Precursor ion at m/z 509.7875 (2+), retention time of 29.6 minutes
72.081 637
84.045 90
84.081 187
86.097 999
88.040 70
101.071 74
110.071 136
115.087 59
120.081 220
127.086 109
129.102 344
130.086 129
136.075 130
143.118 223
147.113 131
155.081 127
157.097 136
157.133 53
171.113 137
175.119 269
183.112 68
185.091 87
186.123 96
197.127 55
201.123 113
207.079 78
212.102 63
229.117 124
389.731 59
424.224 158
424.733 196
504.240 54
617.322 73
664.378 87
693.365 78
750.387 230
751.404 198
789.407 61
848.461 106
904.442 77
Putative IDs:
1. VAPSYQVVR [98%]
Mods: none | Elemental formula: C46H75N13O13 | Calculated monoisotopic mass: 1017.5607 Da | Precursor error: -0.3 ppm | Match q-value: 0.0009 | From protein: Rab GDP dissociation inhibitor (PANT1444_LOCUS5469, A0A7S0HHQ9) | Residues: 345-353 | Protein's organism: Phaeocystis antarctica
Ion assignments: imm V = 72.081, imm Q-NH3 = 84.045, imm Q = 101.071, imm Y = 136.075, a2 = 143.118, b2 = 171.113, y1 = 175.119, y7++ = 424.733, y5 = 664.378, y6 = 751.404, y7 = 848.461

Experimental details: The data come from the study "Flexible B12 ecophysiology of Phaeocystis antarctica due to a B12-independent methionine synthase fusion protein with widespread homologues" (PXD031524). Derived from Phaeocystis antarctica. The peptides come from proteins digested with trypsin. Run on Q Exactive.